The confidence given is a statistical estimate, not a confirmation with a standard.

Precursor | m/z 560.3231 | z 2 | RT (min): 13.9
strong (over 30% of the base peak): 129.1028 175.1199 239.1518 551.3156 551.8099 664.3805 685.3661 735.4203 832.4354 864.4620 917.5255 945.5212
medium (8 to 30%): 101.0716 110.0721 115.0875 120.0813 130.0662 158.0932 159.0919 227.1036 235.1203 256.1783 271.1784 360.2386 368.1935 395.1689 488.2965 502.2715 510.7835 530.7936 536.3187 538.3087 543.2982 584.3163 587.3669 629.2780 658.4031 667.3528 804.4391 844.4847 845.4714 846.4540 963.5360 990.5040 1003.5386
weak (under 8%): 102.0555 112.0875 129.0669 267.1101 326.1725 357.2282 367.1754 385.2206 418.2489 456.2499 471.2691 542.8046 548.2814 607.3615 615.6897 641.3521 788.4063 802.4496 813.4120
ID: VREAGATFLR 0.99
Calculated monoisotopic mass: 1118.6196 Da; Explained intensity: 67%; Bond coverage: 9 of 9; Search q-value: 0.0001; Protein match: 3-deoxy-8-phosphooctulonate synthase/3-deoxy-7-phosphoheptulonate synthase (DEACI_2591, A0A8S0WZM3); Residues the ladder does not order: none
Annotated peaks: 102.06 -> Imm-E; 112.09 -> Imm-R-NH3; 120.08 -> Imm-F; 158.09 -> y1-NH3; 175.12 -> y1; 239.15 -> b2-NH3; 256.18 -> b2; 271.18 -> y2-NH3; 357.23 -> a3; 368.19 -> b3-NH3; 385.22 -> b3; 418.25 -> y3-NH3; 502.27 -> y9-NH3 2+; 510.78 -> y9 2+; 536.32 -> y4; 551.32 -> prec-H2O 2+; 551.81 -> prec-NH3 2+; 584.32 -> b6; 607.36 -> y5; 664.38 -> y6; 667.35 -> b7-H2O; 685.37 -> b7; 735.42 -> y7; 804.44 -> a8; 832.44 -> b8; 846.45 -> y8-H2O; 864.46 -> y8; 917.53 -> a9; 945.52 -> b9; 1003.54 -> y9-NH3
Apparently also in the isolation window: GAEHPHLAQKPEVWAVQGKR (4+), giving 129.07 -> b2; 360.24 -> y3; 395.17 -> b4; 488.30 -> y4; 587.37 -> y5; 629.28 -> b6; 658.40 -> y6; 844.48 -> y7

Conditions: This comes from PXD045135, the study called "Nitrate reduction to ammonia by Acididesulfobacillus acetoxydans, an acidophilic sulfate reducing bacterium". The biological material was derived from Acididesulfobacillus acetoxydans. Sample details: strain: DSM 29876; material: cells; medium: anoxic basal medium with glycerol and yeast extract; time: mid-exponential phase; treatment: sulfate as electron acceptor (20 mM sulfate). Enzyme used for proteolysis: trypsin. MS2 spectra: HCD, acquired on Orbitrap Exploris 480.